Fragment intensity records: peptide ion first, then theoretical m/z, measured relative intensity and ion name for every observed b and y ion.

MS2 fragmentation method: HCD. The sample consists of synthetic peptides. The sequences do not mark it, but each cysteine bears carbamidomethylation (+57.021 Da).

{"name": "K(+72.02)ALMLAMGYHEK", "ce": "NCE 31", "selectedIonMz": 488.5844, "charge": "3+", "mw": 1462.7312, "mass_to_charge": [147.113,207.111,276.155,288.642,317.153,350.707,382.673,385.245,413.214,418.192,444.738,474.734,516.285,576.278,596.796,629.369,632.315,633.299,700.406,764.340,831.447,835.377,948.461,1079.501], "height": [100.0,1.2,10.3,0.4,0.9,0.4,3.8,26.6,6.7,3.0,0.5,0.3,9.4,3.1,1.8,10.0,0.6,26.4,4.4,20.3,1.0,10.5,4.4,0.9], "ion": ["y1+","y3++","y2+","y4++","y5++","b6++","y6++","b3+","y3+","y7++","b8++","y8++","b4+","y4+","y10++","b5+","y11++","y5+","b6+","y6+","b7+","y7+","y8+","y9+"]}

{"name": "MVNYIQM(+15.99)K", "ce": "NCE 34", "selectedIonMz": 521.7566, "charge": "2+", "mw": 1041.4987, "mass_to_charge": [147.113,231.116,294.148,345.159,422.207,535.291,698.354,812.397,911.466], "height": [55.7,61.9,51.5,32.2,30.2,57.6,35.8,100.0,25.5], "ion": ["y1+","b2+","y2+","b3+","y3+","y4+","y5+","y6+","y7+"]}

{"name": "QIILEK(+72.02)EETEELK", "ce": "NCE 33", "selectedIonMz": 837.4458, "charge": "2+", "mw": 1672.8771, "mass_to_charge": [147.113,242.150,260.197,355.234,389.239,468.318,518.282,539.269,597.361,603.790,619.330,660.332,748.372,877.415,1077.531,1206.574,1319.658,1432.742,1545.826], "height": [18.7,95.6,28.8,39.1,12.0,4.7,19.4,7.4,3.5,2.9,35.8,4.1,33.7,59.8,76.9,91.4,100.0,78.5,3.2], "ion": ["y1+","b2+","y2+","b3+","y3+","b4+","y4+","y8++","b5+","y9++","y5+","y10++","y6+","y7+","y8+","y9+","y10+","y11+","y12+"]}

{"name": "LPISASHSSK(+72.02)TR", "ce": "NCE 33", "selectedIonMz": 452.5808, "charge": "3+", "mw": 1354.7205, "mass_to_charge": [175.119,211.144,276.167,325.677,353.698,394.206,437.723,473.241,476.283,516.757,563.315,573.299,621.826,650.347,787.406,874.438,945.475,1032.507,1145.591], "height": [8.1,24.0,3.6,0.8,0.6,29.1,26.4,17.0,5.4,100.0,29.2,45.2,14.4,82.7,23.0,24.3,12.5,35.6,3.3], "ion": ["y1+","b2+","y2+","y5++","b7++","y6++","y7++","y8++","y3+","y9++","y4+","y10++","y11++","y5+","y6+","y7+","y8+","y9+","y10+"]}

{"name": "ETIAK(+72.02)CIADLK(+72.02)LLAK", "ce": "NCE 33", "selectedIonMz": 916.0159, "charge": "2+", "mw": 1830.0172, "mass_to_charge": [147.113,218.150,231.098,331.234,344.182,415.219,444.318,444.728,615.335,644.434,757.518,872.545,943.582,1056.666], "height": [20.3,47.0,42.4,37.8,30.5,16.6,45.3,2.4,11.1,37.8,37.5,35.9,100.0,59.1], "ion": ["y1+","y2+","b2+","y3+","b3+","b4+","y4+","b7++","b5+","y5+","y6+","y7+","y8+","y9+"]}

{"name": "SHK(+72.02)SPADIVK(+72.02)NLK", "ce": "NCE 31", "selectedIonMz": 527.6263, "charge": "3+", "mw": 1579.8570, "mass_to_charge": [147.113,213.111,225.098,260.197,287.682,337.216,340.672,374.240,393.758,398.185,425.214,512.246,535.316,574.356,604.320,609.299,673.424,680.336,786.508,795.363,901.535,908.447], "height": [100.0,11.8,11.7,8.7,3.8,6.7,7.7,10.4,1.0,7.4,7.1,20.1,2.3,19.0,0.5,0.7,37.2,1.0,5.9,8.6,8.0,5.5], "ion": ["y1+","b3++","b2+","y2+","y4++","y5++","b6++","y3+","y6++","b7++","b3+","b4+","y9++","y4+","b10++","b5+","y5+","b6+","y6+","b7+","y7+","b8+"]}

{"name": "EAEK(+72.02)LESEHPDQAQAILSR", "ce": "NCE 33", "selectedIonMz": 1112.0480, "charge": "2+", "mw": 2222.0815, "mass_to_charge": [175.119,201.087,262.151,330.130,375.235,488.319,530.246,618.328,643.330,687.415,726.365,758.452,886.510,947.487,1001.537,1012.008,1098.590,1125.506,1235.649,1337.586,1364.692,1451.724,1580.766,1693.850], "height": [14.2,5.6,4.4,4.2,13.9,8.3,10.6,11.8,5.2,4.7,6.5,6.0,30.0,4.3,10.5,5.5,100.0,13.1,32.2,3.9,8.4,15.8,10.2,10.6], "ion": ["y1+","b2+","y2+","b3+","y3+","y4+","b4+","y11++","b5+","y6+","y13++","y7+","y8+","y16++","y9+","y17++","y10+","b9+","y11+","b11+","y12+","y13+","y14+","y15+"]}

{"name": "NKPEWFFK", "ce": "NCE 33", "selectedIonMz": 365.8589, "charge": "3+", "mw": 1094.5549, "mass_to_charge": [147.113,221.128,243.145,294.181,441.250,469.241,627.329,756.372,853.424], "height": [100.0,4.9,9.1,98.9,55.5,7.1,13.3,4.0,7.0], "ion": ["y1+","y3++","b2+","y2+","y3+","b4+","y4+","y5+","y6+"]}

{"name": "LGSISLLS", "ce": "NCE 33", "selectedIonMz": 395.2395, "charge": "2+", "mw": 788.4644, "mass_to_charge": [171.113,219.134,258.145,371.229,458.261,571.345,676.388,684.429], "height": [0.6,0.9,22.8,1.5,1.5,2.0,100.0,5.1], "ion": ["b2+","y2+","b3+","b4+","b5+","b6+","y7+","b7+"]}

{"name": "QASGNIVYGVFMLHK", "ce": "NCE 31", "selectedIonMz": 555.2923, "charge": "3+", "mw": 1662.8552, "mass_to_charge": [147.113,199.132,200.103,284.172,287.135,338.186,344.156,387.720,397.256,416.231,458.199,497.763,528.296,547.297,571.283,603.839,660.860,670.352,675.365,689.371,759.382,774.433,831.455,890.437,989.505,994.518,1093.586,1206.670], "height": [23.7,0.6,12.2,67.3,7.9,9.6,3.8,4.2,36.5,10.4,47.2,24.5,30.2,12.2,45.4,3.9,1.0,10.1,56.3,0.9,2.0,14.4,77.7,4.5,1.8,100.0,11.7,2.0], "ion": ["y1+","y3++","b2+","y2+","b3+","y5++","b4+","y6++","y3+","y7++","b5+","y8++","y4+","y9++","b6+","y10++","y11++","b7+","y5+","y12++","b14++","y6+","y7+","b9+","b10+","y8+","y9+","y10+"]}

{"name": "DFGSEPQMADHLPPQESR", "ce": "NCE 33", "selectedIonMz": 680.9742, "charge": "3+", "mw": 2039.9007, "mass_to_charge": [175.119,262.151,263.103,320.124,357.182,391.194,616.305,640.806,713.358,753.362,826.442,861.399,889.910,1078.528,1149.565,1280.605], "height": [73.4,6.4,17.2,9.4,7.6,8.5,8.7,3.0,100.0,28.2,13.0,7.4,13.3,8.1,7.8,4.7], "ion": ["y1+","y2+","b2+","b3+","y6++","y3+","y5+","y11++","y6+","y13++","y7+","y15++","y16++","y9+","y10+","y11+"]}

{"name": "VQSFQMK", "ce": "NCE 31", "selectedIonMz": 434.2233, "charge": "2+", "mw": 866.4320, "mass_to_charge": [147.113,228.134,277.144,278.153,315.166,320.660,384.689,406.212,462.235,553.280,590.293,640.312,721.334,768.371], "height": [15.4,31.8,2.3,27.1,2.9,0.1,2.9,11.8,1.0,12.1,0.6,100.0,0.3,24.2], "ion": ["y1+","b2+","y4++","y2+","b3+","y5++","y6++","y3+","b4+","y4+","b5+","y5+","b6+","y6+"]}